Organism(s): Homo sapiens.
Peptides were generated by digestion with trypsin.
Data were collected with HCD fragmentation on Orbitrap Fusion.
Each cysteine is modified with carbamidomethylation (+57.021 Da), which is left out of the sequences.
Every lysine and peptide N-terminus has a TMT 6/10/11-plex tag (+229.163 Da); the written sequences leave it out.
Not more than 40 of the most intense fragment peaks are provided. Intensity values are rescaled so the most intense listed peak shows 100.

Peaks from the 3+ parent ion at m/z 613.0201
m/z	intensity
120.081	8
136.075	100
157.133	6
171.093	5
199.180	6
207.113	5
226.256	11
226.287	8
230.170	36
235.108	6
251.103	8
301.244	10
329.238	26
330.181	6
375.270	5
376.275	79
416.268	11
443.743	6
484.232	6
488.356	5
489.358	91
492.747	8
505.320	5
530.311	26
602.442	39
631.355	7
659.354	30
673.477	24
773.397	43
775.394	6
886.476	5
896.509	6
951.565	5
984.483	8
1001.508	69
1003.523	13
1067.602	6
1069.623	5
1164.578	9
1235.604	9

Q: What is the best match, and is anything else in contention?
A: VSNENLDYAILK
Certainty: confident, 99%
Lower-ranked matches: none close

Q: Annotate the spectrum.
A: 376.275 (y1) | 489.358 (y2) | 602.442 (y3) | 673.477 (y4) | 951.565 (y6) | 329.238 (b1) | 416.268 (b2) | 530.311 (b3) | 659.354 (b4) | 773.397 (b5) | 886.476 (b6) | 1001.508 (b7) | 1164.578 (b8) | 1235.604 (b9) | 984.483 (b7-NH3) | 301.244 (a1) | 631.355 (a4) | 207.113 (int YA-CO) | 235.108 (int YA) | 136.075 (Imm-Y) | 230.170 (whole tag)

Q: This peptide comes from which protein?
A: Serine protease FAM111B (FAM111B, Q6SJ93), residues 538 to 549.

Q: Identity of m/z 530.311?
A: You are looking at b3 at m/z 530.311, which corresponds to the first 3 residues (VSN), charge 1+.

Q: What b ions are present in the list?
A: b1, b2, b3, b4, b5, b6, b7, b8 and b9.

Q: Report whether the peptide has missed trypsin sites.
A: No.